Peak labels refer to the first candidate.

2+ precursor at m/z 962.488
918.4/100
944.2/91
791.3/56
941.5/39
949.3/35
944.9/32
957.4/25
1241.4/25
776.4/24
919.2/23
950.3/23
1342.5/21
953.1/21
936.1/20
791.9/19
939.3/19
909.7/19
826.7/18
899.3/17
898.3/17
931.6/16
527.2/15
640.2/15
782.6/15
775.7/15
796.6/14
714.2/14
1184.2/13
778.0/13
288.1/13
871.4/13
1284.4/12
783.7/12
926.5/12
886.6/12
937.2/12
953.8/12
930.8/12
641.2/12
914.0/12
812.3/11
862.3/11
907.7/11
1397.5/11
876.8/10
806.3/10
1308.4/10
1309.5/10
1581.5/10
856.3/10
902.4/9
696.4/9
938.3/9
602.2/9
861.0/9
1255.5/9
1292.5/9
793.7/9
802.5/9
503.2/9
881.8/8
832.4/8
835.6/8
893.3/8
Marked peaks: 527.2 [y4]; 640.2 [y5 +L]; 957.4 [y8 +P[Oxidation]GM[Oxidation]]; 1184.2 [y11 +GGI]; 1241.4 [y12 +G]; 1342.5 [y13 +T]; 1581.5 [y16 +PAA]; 791.3 [y16 2+]; 826.7 [y17 2+ +A]; 862.3 [y18 2+ +A]; 1284.4 [b15]; 1397.5 [b16 +L]; 949.3 [b12-H2O]; 939.3 [y8-H2O or a12]; 950.3 [b12-H2O iso1]
Sequences that fit:
* AEAAPAATGGGIP[Oxidation]GM[Oxidation]LPWPK: 70%

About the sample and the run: The material is from Escherichia coli. The study asks how formylation or acetylation of initiator methionines affects their oxidation and their enzymatic reduction by methionine sulfoxide reductases. These two runs appear to be in vitro assays of a formylated MobB N-terminal substrate reduced by MsrA or by MsrB. The sample: method: C18 nanoLC, Orbitrap Fusion Lumos, positive mode, DDA CID. Protease used: trypsin. Ion dissociation was performed by CID. Fragment masses are of low resolution, good to about 0.5 m/z.